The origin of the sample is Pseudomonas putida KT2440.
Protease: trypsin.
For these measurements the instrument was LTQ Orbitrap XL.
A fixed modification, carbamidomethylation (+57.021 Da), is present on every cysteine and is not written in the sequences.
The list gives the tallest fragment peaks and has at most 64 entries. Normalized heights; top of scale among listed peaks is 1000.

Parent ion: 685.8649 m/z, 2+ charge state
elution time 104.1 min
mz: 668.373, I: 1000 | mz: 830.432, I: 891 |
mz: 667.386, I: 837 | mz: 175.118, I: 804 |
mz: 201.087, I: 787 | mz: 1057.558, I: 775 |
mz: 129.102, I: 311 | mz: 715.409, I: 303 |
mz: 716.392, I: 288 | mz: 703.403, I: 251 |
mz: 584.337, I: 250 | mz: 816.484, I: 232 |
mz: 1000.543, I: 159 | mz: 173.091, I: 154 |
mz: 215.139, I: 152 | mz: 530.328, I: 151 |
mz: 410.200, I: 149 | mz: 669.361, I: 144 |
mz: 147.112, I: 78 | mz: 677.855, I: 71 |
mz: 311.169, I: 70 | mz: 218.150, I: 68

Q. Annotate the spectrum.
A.
830.43 → y9
201.09 → b2
1057.56 → y12
129.10 → y1-H2O
715.41 → y8
1000.54 → y11
173.09 → a2
530.33 → y6
410.20 → b5-H2O
147.11 → y1
218.15 → y2

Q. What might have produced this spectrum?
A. EALGGIDGQGAALAK
Match confidence: high

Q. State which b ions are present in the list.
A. b2.

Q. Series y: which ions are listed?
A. y1, y2, y6, y8, y9, y11 and y12.